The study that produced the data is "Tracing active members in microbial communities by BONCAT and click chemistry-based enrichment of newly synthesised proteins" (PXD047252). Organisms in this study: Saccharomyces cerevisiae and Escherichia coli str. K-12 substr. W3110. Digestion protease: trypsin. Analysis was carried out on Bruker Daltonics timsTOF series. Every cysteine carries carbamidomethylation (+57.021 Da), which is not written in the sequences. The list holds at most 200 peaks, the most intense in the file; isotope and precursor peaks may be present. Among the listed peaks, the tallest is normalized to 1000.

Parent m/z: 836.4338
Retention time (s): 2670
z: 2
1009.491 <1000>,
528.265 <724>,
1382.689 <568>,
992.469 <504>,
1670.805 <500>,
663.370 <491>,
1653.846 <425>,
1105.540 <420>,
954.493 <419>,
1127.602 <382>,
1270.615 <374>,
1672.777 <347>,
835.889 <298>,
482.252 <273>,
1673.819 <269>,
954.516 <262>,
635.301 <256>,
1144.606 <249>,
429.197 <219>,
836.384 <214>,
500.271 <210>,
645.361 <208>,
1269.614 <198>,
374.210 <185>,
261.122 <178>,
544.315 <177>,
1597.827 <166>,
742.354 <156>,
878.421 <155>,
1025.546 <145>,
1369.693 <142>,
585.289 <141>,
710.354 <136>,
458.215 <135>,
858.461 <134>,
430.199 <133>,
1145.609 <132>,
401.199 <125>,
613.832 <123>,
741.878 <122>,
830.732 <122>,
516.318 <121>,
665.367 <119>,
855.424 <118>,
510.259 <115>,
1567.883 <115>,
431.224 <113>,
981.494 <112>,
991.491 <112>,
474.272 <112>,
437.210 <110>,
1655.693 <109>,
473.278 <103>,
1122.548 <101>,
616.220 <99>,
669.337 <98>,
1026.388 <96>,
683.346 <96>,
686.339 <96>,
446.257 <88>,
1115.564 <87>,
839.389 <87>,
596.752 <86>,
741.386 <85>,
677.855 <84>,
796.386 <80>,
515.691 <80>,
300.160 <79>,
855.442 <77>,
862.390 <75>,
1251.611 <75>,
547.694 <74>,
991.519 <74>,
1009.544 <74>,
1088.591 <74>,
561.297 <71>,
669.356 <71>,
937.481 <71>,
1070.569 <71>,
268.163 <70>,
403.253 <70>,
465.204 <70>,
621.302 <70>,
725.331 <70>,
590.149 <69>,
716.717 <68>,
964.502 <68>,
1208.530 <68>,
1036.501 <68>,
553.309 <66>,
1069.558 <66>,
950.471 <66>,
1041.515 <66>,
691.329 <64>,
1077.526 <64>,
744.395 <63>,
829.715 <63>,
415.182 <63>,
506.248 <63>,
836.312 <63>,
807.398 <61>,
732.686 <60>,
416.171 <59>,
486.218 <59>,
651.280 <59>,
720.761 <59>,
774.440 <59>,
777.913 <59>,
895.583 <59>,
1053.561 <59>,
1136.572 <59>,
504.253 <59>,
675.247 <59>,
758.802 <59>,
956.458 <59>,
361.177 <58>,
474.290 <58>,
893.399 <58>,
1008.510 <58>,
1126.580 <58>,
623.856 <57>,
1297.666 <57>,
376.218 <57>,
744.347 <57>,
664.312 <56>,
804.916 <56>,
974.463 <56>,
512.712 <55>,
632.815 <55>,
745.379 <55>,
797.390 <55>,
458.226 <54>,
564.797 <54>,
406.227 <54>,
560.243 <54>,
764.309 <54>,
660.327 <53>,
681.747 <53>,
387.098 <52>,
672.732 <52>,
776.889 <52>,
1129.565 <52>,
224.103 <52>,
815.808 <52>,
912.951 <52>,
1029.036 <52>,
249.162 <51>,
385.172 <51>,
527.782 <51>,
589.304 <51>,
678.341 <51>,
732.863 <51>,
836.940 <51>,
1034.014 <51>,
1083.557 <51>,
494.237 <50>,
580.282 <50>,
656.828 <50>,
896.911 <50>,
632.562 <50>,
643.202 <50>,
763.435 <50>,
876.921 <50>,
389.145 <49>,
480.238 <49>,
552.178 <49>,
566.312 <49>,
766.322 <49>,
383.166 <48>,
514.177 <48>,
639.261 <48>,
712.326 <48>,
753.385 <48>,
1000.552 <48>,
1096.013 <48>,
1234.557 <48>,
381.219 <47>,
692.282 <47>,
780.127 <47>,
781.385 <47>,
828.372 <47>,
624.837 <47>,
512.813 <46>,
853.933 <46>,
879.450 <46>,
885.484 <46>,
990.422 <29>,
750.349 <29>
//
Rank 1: GIEEVGPNNVPYIVAT
Confidence: 99%
Modifications: none
Elemental formula: C75H118N18O25
Theoretical neutral mass: 1670.8516 Da
Precursor error: +0.9 ppm
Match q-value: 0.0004
Taxon: Escherichia coli
Cleavage: one end was not made by the enzyme
Residues whose order the peaks leave open: G1-E3, P7-N8, N9-V10, V14-T16
Annotation: 300.160: b3 | 374.210: internal PYI | 383.166: internal GPNN | 401.199: a4 | 403.253: y4 | 415.182: internal EEVG | 429.197: b4 | 430.199: b4 M+1 | 473.278: internal VPYI | 500.271: a5 | 510.259: b5-H2O | 528.265: b5 | 544.315: internal PYIVA | 566.312: y5 | 585.289: b6 | 645.361: y6-H2O | 663.370: y6 | 796.386: b8 | 797.390: b8 M+1 | 858.461: y8-H2O | 893.399: b9-NH3 | 981.494: a10 | 991.491: b10-H2O | 992.469: b10-NH3 | 1009.491: b10 | 1069.558: y10-H2O | 1070.569: y10-NH3 | 1126.580: y11-H2O | 1144.606: y11 | 1145.609: y11 M+1 | 1251.611: b12-H2O | 1269.614: b12 | 1382.689: b13 | 1597.827: y15-NH3